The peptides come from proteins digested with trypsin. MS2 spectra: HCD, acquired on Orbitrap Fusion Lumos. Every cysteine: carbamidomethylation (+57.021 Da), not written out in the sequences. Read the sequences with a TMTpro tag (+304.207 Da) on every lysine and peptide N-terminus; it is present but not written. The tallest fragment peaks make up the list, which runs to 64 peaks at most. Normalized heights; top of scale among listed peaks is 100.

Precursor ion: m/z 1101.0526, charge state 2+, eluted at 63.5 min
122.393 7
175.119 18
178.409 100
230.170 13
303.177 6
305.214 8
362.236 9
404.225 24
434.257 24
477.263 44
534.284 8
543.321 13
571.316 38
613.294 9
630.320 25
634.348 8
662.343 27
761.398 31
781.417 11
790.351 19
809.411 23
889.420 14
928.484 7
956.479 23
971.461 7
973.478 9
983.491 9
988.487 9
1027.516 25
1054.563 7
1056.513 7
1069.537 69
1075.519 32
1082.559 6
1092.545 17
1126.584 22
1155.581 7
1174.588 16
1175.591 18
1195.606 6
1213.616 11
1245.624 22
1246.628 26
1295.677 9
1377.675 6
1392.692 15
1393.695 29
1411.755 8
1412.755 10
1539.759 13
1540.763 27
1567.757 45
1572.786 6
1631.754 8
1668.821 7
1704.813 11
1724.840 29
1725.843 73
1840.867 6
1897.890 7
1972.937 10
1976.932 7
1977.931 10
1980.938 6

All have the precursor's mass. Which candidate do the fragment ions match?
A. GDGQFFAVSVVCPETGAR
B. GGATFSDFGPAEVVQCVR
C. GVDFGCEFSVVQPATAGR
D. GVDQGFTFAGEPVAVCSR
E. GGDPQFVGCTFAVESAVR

A; GDGQFFAVSVVCPETGAR. Ion types: b and y; matched: 24 for A, 3 for B, 4 for C, 3 for D and 3 for E.

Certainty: firm, 99%
Matched peaks:
y(1): 175.119
y(3): 303.177
y(4): 404.225
y(6): 630.320
y(7): 790.351
y(8): 889.420
y(9): 988.487
y(10): 1075.519
y(11): 1174.588
y(12): 1245.624
y(13): 1392.692
y(14): 1539.759
y(16): 1724.840
b(1): 362.236
b(2): 477.263
b(3): 534.284
b(4): 662.343
b(5): 809.411
b(6): 956.479
b(7): 1027.516
b(8): 1126.584
b(9): 1213.616
b(11): 1411.755
b(13): 1668.821
y(6)-NH3: 613.294
y(9)-NH3: 971.461
b(9)-H2O: 1195.606
a(4): 634.348
a(5): 781.417
a(6): 928.484
prec-NH3^2+: 1092.545
whole tag: 305.214
y(11) isotope: 1175.591
y(12) isotope: 1246.628
b(11) isotope: 1412.755